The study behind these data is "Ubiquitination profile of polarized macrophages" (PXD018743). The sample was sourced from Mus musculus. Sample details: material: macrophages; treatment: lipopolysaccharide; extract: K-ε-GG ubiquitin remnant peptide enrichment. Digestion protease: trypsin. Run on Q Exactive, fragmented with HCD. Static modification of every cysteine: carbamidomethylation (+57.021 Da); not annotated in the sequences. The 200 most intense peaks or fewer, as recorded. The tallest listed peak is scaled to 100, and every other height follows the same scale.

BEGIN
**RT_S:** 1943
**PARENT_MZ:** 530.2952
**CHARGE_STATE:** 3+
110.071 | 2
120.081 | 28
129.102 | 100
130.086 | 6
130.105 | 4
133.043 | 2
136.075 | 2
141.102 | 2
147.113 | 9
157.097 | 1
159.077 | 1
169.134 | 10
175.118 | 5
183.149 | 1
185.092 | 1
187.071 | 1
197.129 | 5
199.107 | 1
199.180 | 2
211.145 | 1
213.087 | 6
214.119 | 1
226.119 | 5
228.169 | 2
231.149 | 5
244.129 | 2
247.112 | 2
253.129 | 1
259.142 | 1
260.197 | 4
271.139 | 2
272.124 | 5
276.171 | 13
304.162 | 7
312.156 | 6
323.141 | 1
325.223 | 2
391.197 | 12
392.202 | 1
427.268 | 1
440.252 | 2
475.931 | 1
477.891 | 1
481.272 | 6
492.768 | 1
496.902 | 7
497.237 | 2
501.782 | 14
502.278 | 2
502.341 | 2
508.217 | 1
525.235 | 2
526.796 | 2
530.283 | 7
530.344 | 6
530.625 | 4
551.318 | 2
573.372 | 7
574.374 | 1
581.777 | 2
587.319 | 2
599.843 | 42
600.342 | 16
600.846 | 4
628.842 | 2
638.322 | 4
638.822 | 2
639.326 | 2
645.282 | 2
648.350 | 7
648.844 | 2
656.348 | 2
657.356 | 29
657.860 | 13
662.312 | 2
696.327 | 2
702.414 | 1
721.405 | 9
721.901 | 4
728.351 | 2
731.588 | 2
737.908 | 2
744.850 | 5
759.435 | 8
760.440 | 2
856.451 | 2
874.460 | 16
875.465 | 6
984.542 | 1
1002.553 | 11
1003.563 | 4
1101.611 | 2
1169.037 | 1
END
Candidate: FKDPVKDGEAK[GG]IK
How sure: confident
Modifications: a diglycine remnant of ubiquitin on K11
Molecular formula: C71H117N19O22
Calculated mass: 1587.8621 Da
Cleavages seen: 11 of 12
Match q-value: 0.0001
Protein: V-type proton ATPase catalytic subunit A (Atp6v1a, P50516)
Residues: 586-598
Measured neutral mass: 1587.864 Da
Order taken from the database: A10-K11
Matched peaks: y1+ = 147.113; y2+ = 260.197; y4+ = 573.372; y5+ = 702.414; y6+ = 759.435; y7+ = 874.460; y8+ = 1002.553; y8++ = 501.782; y9++ = 551.318; y10++ = 599.843; y11++ = 657.356; y12++ = 721.405; y12+++ = 481.272; b2+ = 276.171; b3+ = 391.197; b5+ = 587.319; y1-H2O+ = 129.102; y1-NH3+ = 130.086; y7-H2O+ = 856.451; y8-H2O+ = 984.542; y11-H2O++ = 648.350; y11-NH3++ = 648.844; b2-NH3+ = 259.142; internal-GE-CO = 159.077; internal-PV-CO = 169.134; internal-DP-CO = 185.092; internal-GE = 187.071; internal-PV = 197.129; internal-DP = 213.087; internal-VK = 228.169; internal-KD = 244.129; internal-DPV = 312.156; internal-PVK = 325.223; internal-AK[GG]I = 427.268; internal-KDPV = 440.252; imm(F) = 120.081; y1-H2O+ isotope = 130.105; b3+ isotope = 392.202; y4+ isotope = 574.374; y10++ isotope = 600.342; y10++ 2nd isotope = 600.846; y11++ isotope = 657.860; y12++ isotope = 721.901; y6+ isotope = 760.440; y7+ isotope = 875.465; y8+ isotope = 1003.563